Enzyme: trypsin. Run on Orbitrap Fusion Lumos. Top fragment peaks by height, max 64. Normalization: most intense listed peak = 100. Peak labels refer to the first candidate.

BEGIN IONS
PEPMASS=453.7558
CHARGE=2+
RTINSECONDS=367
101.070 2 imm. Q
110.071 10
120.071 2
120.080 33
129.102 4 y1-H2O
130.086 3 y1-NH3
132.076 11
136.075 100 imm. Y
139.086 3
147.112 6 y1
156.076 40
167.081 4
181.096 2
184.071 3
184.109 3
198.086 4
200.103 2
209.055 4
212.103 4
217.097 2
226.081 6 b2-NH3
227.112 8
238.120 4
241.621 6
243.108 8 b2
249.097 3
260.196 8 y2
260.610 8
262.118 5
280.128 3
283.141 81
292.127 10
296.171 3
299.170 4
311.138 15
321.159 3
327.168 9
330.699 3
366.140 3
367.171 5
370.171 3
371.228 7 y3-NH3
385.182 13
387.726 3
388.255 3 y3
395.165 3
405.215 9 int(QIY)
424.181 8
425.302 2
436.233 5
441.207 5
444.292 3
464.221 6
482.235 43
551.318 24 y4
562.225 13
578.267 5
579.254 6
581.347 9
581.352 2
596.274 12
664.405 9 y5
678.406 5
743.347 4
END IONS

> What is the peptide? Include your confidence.
NQIYQIK, probability 98%

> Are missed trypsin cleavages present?
No.

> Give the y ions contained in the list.
y1, y2, y3, y4 and y5.

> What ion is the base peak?
Ion: imm. Y. m/z: 136.075. Corresponds to the immonium ion of tyrosine.

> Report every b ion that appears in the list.
b2.